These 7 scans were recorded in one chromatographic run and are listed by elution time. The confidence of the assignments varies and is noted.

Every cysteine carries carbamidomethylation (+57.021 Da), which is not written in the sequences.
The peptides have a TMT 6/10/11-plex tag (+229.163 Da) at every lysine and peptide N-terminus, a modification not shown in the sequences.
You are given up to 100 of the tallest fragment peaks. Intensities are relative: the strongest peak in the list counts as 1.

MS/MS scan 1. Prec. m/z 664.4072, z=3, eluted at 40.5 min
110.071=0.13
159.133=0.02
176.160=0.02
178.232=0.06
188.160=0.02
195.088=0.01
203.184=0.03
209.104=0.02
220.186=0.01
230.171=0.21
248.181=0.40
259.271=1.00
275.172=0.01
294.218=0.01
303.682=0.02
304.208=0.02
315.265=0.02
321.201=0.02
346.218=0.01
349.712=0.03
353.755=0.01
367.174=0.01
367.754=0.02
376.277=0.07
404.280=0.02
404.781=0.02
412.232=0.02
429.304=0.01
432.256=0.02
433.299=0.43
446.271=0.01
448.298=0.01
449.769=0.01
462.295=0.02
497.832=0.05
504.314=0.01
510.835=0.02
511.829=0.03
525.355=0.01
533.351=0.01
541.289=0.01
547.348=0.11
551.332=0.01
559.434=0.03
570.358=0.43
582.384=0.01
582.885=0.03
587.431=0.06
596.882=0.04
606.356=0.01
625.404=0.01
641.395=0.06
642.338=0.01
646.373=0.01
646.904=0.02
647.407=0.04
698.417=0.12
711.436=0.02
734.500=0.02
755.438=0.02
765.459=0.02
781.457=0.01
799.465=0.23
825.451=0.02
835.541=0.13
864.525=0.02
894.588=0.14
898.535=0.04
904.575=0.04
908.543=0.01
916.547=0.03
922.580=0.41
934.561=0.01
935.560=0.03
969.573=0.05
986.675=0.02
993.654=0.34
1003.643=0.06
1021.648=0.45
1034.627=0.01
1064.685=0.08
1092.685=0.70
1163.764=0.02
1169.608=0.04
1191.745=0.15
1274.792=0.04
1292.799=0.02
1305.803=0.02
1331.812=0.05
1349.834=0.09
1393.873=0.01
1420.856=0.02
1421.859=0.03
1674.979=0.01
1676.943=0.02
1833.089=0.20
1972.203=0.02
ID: KFTSVAVTGAHGK picked at isotope +1
Posterior probability: 0.99
Explained intensity: 64%
Bond coverage: 12 of 12
Protein: UDP-N-acetylmuramate--L-alanine ligase (murC, P40778)
Peak assignments: y1 (376.277), y2 (433.299), y3 (570.358), y4 (641.395), y4++ (321.201), y5 (698.417), y5++ (349.712), y6 (799.465), y7 (898.535), y7++ (449.769), y8 (969.573), b1 (587.431), b1++ (294.218), b2 (734.500), b2++ (367.754), b3 (835.541), b4 (922.580), b5 (1021.648), b6 (1092.685), b7 (1191.745), b8 (1292.799), b8++ (646.904), b9 (1349.834), b10 (1420.856), y6-H2O (781.457), b4-H2O (904.575), b5-H2O (1003.643), b8-H2O (1274.792), b9-H2O (1331.812), a1 (559.434), a4 (894.588), a5 (993.654), a6 (1064.685), a7 (1163.764), internal HG (195.088), internal AH (209.104), internal TGAH (367.174), H immonium (110.071), tag ion (230.171), b8++ isotope (647.407), b10 isotope (1421.859)

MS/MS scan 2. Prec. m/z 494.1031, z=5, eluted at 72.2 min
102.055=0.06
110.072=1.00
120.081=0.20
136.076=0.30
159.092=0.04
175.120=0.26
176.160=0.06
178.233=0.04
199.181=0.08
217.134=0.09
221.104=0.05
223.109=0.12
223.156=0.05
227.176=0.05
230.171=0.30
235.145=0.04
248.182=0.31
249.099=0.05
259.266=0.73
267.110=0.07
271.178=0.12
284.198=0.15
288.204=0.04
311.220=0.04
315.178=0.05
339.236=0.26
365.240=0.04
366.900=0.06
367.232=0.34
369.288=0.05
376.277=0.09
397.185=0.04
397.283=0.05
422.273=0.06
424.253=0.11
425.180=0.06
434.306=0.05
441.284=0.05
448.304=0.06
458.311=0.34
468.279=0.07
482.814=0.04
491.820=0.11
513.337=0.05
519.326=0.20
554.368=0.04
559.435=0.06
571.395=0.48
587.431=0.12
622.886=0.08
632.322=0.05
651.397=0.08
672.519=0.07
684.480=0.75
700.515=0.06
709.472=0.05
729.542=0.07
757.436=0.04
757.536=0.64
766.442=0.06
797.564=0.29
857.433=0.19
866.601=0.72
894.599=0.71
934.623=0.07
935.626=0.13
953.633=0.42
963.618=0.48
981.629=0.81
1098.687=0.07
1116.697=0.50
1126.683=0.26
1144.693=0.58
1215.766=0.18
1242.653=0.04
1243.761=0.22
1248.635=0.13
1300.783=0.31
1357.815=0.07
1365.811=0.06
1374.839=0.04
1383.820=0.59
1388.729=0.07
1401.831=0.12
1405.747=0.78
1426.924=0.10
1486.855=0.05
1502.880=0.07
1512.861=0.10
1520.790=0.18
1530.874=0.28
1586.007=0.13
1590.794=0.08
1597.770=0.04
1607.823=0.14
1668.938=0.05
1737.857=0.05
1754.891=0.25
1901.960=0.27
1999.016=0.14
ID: KLGHSYVGTEHILLGLIR picked at isotope +2
Posterior probability: 0.99
Explained intensity: 64%
Bond coverage: 16 of 17
Protein: Negative regulator of genetic competence ClpC/MecB (clpC, P37571)
Peak assignments: y1 (175.120), y2 (288.204), y4 (458.311), y5 (571.395), y6 (684.480), y7 (797.564), y8 (934.623), b1 (587.431), b2 (700.515), b3 (757.536), b4 (894.599), b5 (981.629), b6 (1144.693), b7 (1243.761), b8 (1300.783), b9 (1401.831), b10 (1530.874), y2-NH3 (271.178), y4-NH3 (441.284), y5-NH3 (554.368), b5-H2O (963.618), b6-H2O (1126.683), b9-H2O (1383.820), b10-H2O (1512.861), a1 (559.435), a2 (672.519), a3 (729.542), a4 (866.601), a5 (953.633), a6 (1116.697), a7 (1215.766), a10 (1502.880), internal IL-CO (199.181), internal IL (227.176), internal EH-H2O (249.099), internal EH (267.110), internal LLG (284.198), internal ILLG (397.283), internal GTEH (425.180), E immonium (102.055), H immonium (110.072), Y immonium (136.076), tag ion (230.171), y8 isotope (935.626)

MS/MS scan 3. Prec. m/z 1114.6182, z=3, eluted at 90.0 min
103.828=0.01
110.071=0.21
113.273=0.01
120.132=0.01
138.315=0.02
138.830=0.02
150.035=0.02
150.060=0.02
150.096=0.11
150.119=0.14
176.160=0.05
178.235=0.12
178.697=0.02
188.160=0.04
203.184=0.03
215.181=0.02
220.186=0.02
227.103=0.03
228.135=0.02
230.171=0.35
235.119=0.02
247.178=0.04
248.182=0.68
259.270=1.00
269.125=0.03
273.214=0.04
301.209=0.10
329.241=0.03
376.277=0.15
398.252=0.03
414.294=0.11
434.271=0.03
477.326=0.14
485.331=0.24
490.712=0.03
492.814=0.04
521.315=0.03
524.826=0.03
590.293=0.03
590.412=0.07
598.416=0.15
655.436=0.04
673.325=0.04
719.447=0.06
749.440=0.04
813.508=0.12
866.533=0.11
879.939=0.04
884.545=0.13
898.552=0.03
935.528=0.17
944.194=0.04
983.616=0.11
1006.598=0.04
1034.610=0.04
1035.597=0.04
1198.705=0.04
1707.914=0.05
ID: ALAIGGTAVGTGINAHPEFGELVSEEITK picked at isotope +2
Posterior probability: 0.90
Not ruled out: ALAIGGTAVGTGIN(deam)AHPEFGELVSEEITK picked at isotope +1 (0.05)
Explained intensity: 44%
Bond coverage: 14 of 28
Protein: Fumarate hydratase class II (fumC, P07343)
Peak assignments under the best match: y1 (376.277), y2 (477.326), y3 (590.412), y4 (719.447), y6 (935.528), b1 (301.209), b2 (414.294), b3 (485.331), b4 (598.416), b5 (655.436), b7 (813.508), b8 (884.545), b9 (983.616), b12 (1198.705), b8-H2O (866.533), a1 (273.214), internal IGG (228.135), internal PEFGEL (673.325), H immonium (110.071), tag ion (230.171)

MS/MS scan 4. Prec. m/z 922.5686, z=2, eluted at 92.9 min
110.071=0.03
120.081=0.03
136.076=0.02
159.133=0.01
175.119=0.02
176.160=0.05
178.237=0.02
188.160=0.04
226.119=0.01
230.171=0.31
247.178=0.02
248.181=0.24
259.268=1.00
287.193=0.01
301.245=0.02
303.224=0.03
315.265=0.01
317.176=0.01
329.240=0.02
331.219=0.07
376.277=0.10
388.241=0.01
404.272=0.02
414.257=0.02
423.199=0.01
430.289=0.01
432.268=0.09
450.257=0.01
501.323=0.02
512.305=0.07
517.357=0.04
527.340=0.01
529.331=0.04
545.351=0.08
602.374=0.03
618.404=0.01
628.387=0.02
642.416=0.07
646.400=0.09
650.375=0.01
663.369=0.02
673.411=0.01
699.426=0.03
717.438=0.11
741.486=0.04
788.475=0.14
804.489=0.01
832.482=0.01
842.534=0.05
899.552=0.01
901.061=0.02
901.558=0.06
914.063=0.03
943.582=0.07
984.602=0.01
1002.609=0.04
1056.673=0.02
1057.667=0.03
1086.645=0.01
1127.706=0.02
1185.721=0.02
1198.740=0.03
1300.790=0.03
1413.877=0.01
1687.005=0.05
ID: TTLTAAITTVLH(ox)K
Posterior probability: 0.90
Precursor error: +2.3 ppm
Explained intensity: 48%
Bond coverage: 12 of 12
Protein: Elongation factor Tu (tuf, P33166)
Peak assignments: y1 (376.277), y2 (529.331), y3 (642.416), y4 (741.486), y5 (842.534), y6 (943.582), y7 (1056.673), y8 (1127.706), y9 (1198.740), b1 (331.219), b2 (432.268), b3 (545.351), b4 (646.400), b5 (717.438), b6 (788.475), b7 (901.558), b8 (1002.609), y2-NH3 (512.305), b2-H2O (414.257), b3-H2O (527.340), b4-H2O (628.387), b5-H2O (699.426), b8-H2O (984.602), a1 (303.224), a2 (404.272), a3 (517.357), a4 (618.404), p-NH3++ (914.063), H immonium (110.071), tag ion (230.171)

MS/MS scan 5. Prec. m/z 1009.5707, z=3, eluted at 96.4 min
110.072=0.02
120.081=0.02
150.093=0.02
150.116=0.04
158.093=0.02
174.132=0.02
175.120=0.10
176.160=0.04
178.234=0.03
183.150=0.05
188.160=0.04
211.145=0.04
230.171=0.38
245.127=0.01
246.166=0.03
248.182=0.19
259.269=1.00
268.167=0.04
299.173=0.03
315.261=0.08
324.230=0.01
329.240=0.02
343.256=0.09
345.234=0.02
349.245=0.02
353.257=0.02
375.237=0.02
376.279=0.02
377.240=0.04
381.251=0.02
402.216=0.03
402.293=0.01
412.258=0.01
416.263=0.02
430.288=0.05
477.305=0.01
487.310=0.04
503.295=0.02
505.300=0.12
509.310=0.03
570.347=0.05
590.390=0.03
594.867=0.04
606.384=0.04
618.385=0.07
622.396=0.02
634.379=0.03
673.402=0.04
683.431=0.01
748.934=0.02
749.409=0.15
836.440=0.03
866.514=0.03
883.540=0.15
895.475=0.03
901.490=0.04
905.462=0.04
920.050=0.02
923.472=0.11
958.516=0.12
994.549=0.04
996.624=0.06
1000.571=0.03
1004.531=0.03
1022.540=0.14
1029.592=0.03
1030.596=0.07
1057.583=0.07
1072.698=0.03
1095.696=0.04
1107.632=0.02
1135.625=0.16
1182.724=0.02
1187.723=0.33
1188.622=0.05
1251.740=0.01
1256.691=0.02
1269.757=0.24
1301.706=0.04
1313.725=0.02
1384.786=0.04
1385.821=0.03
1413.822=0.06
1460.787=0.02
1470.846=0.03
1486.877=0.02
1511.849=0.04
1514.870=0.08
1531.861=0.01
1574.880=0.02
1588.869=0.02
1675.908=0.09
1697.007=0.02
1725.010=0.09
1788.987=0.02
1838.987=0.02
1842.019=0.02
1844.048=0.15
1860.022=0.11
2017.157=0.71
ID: FQLPKDPETPIIMVGPGTGVAPFR picked at isotope +1
Posterior probability: 0.99
Explained intensity: 30%
Bond coverage: 13 of 23
Protein: Bifunctional cytochrome P450/NADPH--P450 reductase 1 (cypD, O08394)
Peak assignments: y1 (175.120), y9 (901.490), y10 (958.516), y11 (1057.583), y12 (1188.622), y13 (1301.706), y15 (1511.849), y18 (1838.987), b1 (377.240), b2 (505.300), b3 (618.385), b5 (1072.698), b6 (1187.723), b8 (1413.822), b9 (1514.870), b11 (1725.010), y1-NH3 (158.093), y3-NH3 (402.216), b7-NH3++ (634.379), b9-H2O++ (748.934), a1 (349.245), a2 (477.305), a3 (590.390), a8 (1385.821), a9 (1486.877), a11 (1697.007), internal VAP (268.167), internal PII (324.230), internal PKD (570.347), internal LPKD (683.431), F immonium (120.081), tag ion (230.171)

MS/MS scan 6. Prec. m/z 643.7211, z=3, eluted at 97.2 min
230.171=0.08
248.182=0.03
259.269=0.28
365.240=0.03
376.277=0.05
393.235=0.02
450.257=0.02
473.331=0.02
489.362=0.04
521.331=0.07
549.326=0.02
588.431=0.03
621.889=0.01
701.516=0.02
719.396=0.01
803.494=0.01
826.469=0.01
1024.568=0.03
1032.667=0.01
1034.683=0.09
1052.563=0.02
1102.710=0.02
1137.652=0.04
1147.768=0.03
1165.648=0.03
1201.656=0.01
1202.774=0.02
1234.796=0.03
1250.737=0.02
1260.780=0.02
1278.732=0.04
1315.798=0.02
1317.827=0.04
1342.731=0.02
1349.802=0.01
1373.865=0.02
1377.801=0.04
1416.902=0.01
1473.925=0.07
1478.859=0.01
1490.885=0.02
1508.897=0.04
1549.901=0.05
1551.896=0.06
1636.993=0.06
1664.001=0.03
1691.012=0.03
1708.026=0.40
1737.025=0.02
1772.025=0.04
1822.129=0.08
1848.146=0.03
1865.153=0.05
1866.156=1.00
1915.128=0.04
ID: unassigned

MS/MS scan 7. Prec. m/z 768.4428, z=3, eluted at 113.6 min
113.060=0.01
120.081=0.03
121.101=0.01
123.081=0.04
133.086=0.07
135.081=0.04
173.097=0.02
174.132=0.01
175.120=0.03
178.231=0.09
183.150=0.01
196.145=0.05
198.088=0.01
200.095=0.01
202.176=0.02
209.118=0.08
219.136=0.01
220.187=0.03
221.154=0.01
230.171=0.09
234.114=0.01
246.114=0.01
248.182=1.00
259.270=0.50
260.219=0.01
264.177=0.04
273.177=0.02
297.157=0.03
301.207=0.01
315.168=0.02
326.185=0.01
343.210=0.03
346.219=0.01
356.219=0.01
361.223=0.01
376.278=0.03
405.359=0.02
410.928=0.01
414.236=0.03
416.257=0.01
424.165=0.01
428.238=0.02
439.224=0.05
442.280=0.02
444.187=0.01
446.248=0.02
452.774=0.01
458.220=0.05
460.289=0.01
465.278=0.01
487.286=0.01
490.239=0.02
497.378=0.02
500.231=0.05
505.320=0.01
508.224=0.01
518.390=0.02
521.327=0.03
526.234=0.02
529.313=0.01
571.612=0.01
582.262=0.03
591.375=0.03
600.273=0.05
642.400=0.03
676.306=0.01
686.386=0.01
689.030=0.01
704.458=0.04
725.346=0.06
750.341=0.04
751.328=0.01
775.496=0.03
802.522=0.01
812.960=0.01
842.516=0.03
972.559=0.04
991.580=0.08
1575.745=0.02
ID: LFTIAESLGAVESLISVPAR picked at isotope +1
Posterior probability: 0.90
Explained intensity: 13%
Bond coverage: 10 of 19
Protein: Cystathionine gamma-lyase (mccB, O05394)
Peak assignments: y1 (175.120), y3 (343.210), y4 (442.280), y5 (529.313), y6 (642.400), y8 (842.516), b3 (591.375), b4 (704.458), b5 (775.496), b7 (991.580), y3-NH3 (326.185), F immonium (120.081), tag ion (230.171)

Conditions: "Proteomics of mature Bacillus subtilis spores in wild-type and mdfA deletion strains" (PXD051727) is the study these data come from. This one is from Bacillus subtilis PY79. Recorded for this sample: strain: PY79; material: mature spores; extract: high pH reversed-phase peptide fraction; fraction: 8. Proteins were digested with trypsin. What were the spectra measured on? Orbitrap Fusion.